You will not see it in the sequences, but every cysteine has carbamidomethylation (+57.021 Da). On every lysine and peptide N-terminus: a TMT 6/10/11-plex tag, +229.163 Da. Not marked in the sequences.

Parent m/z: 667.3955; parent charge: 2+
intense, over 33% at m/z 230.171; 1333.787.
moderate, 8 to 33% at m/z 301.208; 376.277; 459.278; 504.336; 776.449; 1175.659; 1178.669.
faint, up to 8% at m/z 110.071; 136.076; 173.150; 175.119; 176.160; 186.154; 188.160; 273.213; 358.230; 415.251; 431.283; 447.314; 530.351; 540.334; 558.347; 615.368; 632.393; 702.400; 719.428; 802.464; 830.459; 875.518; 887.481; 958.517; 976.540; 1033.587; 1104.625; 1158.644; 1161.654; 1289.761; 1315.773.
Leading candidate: AGTVGSQGAK
How sure: high, 99%
Modifications: only the fixed ones | Share of listed intensity explained: 74% | Cleavages seen: 9 of 9 | Source protein: Prolyl 3-hydroxylase 3 (P3H3, Q8IVL6) | Organism: Homo sapiens
Ion assignments:
mz,ion
230.171,intact tag
273.213,a1
301.208,b1
358.230,b2
376.277,y1
431.283,a3
447.314,y2
459.278,b3
504.336,y3
530.351,a4
540.334,b4-H2O
558.347,b4
615.368,b5
632.393,y4
702.400,b6
719.428,y5
776.449,y6
802.464,a7
830.459,b7
875.518,y7
887.481,b8
958.517,b9
1033.587,y9
1333.787,precursor

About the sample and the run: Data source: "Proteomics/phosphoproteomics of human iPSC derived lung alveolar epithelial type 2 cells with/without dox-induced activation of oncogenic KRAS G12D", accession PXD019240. The sample under study is from Homo sapiens. The sample: strain: iPSC line with NKX2-1 GFP and SFTPC tdTomato reporters; material: iPSC-derived alveolar epithelial type 2 cells; genotype: doxycycline-inducible KRAS G12D in AAVS1; extract: whole proteome; tmt mix: doxycycline vs vehicle. Digestion: trypsin. The instrument in this experiment was Q Exactive HF-X. Fragment peaks have been charge-reduced to 1+ wherever their charge could be determined.